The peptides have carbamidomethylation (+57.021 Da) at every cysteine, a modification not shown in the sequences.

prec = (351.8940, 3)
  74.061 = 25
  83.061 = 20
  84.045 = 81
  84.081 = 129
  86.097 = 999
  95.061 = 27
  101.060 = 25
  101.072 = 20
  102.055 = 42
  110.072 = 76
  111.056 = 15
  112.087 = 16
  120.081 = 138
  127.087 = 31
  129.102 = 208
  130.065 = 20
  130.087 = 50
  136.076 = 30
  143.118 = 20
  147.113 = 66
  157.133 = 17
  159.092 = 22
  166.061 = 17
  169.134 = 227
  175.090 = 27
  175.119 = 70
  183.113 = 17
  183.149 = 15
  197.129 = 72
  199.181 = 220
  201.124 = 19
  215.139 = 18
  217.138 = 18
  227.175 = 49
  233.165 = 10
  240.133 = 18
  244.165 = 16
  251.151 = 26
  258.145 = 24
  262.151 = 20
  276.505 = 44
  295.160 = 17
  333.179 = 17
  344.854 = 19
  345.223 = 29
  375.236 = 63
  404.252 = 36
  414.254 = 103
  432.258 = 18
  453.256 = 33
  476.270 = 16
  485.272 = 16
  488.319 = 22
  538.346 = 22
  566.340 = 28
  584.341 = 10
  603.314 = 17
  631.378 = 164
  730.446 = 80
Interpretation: ILPVGGIKEK (secure, 99%)
Modifications: none; Molecular formula: C49H88N12O13; Error: +0.7 ppm; Explained intensity: 71%; Cleavages seen: 5 of 9; From protein: Lon protease homolog, mitochondrial (LONP1, P36776); Position in protein: 889-898; Species: Homo sapiens
Labelled peaks: y1 (147.113), y1++ (74.061), y3 (404.252), y6 (631.378), y7 (730.446), y8++ (414.254), y8+++ (276.505), b2 (227.175), y1-H2O (129.102), y1-NH3 (130.087), y2-H2O (258.145), a2 (199.181), int(PV-CO) (169.134), int(PV) (197.129), imm E-H2O (84.045), imm K-NH3 (84.081), imm L/I (86.097), imm E (102.055)

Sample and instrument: Species in the dataset: Homo sapiens and Mus musculus. Conditions of this sample: strain: hiPSC-derived induced neurons; material: induced neurons; time: 3 weeks; extract: postsynaptic density fraction. The peptides come from proteins digested with trypsin. Fragment spectra were generated by HCD and measured on Q Exactive.